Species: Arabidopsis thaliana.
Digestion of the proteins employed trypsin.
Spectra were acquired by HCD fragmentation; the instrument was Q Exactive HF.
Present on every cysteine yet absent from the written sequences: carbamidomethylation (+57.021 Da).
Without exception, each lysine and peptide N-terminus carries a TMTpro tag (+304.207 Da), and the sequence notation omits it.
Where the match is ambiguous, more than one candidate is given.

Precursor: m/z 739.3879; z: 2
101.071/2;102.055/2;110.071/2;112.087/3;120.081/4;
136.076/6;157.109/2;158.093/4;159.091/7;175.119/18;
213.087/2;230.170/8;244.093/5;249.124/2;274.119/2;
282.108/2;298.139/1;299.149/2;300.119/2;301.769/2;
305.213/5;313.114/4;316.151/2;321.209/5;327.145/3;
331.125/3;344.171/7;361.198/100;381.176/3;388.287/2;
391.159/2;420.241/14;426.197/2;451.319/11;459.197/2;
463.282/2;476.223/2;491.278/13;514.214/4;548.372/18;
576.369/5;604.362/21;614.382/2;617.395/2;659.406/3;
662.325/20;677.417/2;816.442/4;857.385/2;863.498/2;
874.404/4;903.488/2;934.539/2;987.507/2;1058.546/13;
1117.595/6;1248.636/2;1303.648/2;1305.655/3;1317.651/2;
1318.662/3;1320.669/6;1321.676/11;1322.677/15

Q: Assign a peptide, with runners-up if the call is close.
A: DALPDSVDWR (confident, 99%)

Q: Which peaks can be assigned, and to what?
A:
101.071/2 [none];102.055/2 [none];110.071/2 [none];112.087/3 [Imm-R-NH3];120.081/4 [none];
136.076/6 [none];157.109/2 [y1-H2O];158.093/4 [y1-NH3];159.091/7 [Imm-W];175.119/18 [y1];
213.087/2 [internal-PD];230.170/8 [none];244.093/5 [none];249.124/2 [none];274.119/2 [none];
282.108/2 [internal-PDS-H2O];298.139/1 [none];299.149/2 [none];300.119/2 [internal-PDS];301.769/2 [none];
305.213/5 [tag ion];313.114/4 [none];316.151/2 [none];321.209/5 [none];327.145/3 [none];
331.125/3 [none];344.171/7 [y2-NH3];361.198/100 [y2];381.176/3 [none];388.287/2 [none];
391.159/2 [none];420.241/14 [b1];426.197/2 [none];451.319/11 [none];459.197/2 [y3-NH3];
463.282/2 [a2];476.223/2 [y3];491.278/13 [b2];514.214/4 [internal-PDSVD];548.372/18 [none];
576.369/5 [a3];604.362/21 [b3];614.382/2 [none];617.395/2 [none];659.406/3 [none];
662.325/20 [y5];677.417/2 [none];816.442/4 [b5];857.385/2 [y7-NH3];863.498/2 [none];
874.404/4 [y7];903.488/2 [none];934.539/2 [none];987.507/2 [none];1058.546/13 [none];
1117.595/6 [none];1248.636/2 [none];1303.648/2 [b9];1305.655/3 [none];1317.651/2 [none];
1318.662/3 [none];1320.669/6 [none];1321.676/11 [none];1322.677/15 [none]